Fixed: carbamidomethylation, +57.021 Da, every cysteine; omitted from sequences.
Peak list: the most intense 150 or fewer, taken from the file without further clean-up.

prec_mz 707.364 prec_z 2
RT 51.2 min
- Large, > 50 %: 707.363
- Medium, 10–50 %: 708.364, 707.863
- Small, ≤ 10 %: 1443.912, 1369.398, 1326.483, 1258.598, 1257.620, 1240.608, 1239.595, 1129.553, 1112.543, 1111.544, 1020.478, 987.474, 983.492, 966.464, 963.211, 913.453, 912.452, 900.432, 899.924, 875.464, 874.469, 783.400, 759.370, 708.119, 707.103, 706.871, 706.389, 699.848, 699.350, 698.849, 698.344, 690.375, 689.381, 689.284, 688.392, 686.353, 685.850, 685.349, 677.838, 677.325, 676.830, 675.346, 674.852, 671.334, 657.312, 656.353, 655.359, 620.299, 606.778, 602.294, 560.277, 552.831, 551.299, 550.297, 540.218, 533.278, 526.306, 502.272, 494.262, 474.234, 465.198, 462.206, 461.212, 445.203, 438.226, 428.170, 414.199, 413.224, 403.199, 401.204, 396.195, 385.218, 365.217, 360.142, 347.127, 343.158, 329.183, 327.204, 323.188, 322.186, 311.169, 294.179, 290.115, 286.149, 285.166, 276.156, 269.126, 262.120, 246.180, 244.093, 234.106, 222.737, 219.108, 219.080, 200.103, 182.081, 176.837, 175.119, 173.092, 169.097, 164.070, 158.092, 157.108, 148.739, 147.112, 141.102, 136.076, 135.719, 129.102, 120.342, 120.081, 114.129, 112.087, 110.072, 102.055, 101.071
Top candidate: RQQLEQEAQQR
Estimated confidence: 0.99
Runners-up: none in contention
Molecular formula: C56H96N22O21
Theoretical neutral mass: 1412.7120 Da
Intensity explained: 89%
Bonds covered: 10 of 10
Residues whose order the peaks leave open: none
Assignments:
* 707.363 = precursor(2+)
* 707.863 = precursor(2+) iso1
* 708.364 = precursor(2+) iso2
* 698.849 = precursor-NH3(2+)
* 699.350 = precursor-NH3(2+) iso1
* 175.119 = y1
* 502.272 = y4
* 912.452 = b7
* 698.344 = precursor-H2O(2+)
* 655.359 = b5
* 157.108 = y1-H2O
* 1257.620 = y10
* 759.370 = y6
* 1239.595 = b10
* 699.848 = precursor-NH3(2+) iso2
* 1111.544 = b9
* 983.492 = b8
* 286.149 = y2-NH3
* 1112.543 = b9 iso1
* 913.453 = b7 iso1
* 112.087 = immonium R-NH3
* 101.071 = immonium Q
* 1129.553 = y9
* 158.092 = y1-NH3
* 285.166 = b2
* 526.306 = b4
* 200.103 = int AQ
* 396.195 = b3-NH3
* 413.224 = b3
* 1240.608 = b10 iso1
* 783.400 = b6
* 102.055 = immonium E
* 620.299 = b10(2+)
* 966.464 = b8-NH3

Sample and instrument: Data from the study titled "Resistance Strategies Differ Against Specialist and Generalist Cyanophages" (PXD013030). Conditions of this sample: organism: Synechococcus; treatment: cyanophage infection. The sample was digested using trypsin. Acquired on Q Exactive with HCD.